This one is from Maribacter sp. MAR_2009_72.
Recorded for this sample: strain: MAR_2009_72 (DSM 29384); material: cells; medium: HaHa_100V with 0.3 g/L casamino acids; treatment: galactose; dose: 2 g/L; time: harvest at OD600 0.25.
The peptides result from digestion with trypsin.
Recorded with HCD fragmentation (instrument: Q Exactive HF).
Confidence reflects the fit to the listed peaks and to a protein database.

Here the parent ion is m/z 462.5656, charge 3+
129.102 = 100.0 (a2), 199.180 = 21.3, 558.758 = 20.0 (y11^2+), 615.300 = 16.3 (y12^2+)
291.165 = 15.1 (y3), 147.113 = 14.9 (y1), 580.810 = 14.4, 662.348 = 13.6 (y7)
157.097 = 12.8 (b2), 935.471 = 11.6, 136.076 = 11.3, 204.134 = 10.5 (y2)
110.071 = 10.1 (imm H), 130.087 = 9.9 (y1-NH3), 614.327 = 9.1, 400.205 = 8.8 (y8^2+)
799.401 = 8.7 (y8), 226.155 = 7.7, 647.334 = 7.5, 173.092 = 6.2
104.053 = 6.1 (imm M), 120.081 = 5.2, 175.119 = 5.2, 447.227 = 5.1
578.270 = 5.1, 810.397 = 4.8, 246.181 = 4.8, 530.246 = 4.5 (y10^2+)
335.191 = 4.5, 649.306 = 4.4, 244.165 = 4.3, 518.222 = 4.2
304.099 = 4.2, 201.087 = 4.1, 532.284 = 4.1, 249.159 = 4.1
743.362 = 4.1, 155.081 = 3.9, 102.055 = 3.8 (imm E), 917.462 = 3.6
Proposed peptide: GVLGMEHGNSISGK - high
Mods: none | Molecular formula: C57H96N18O20S | Mass error: -1.4 ppm | Intensity explained: 61% | Backbone bonds with an ion: 8 of 13 | Neutral mass: 1384.675 Da | Order not shown by the fragments: G1-V2, M5-E6, G8-I11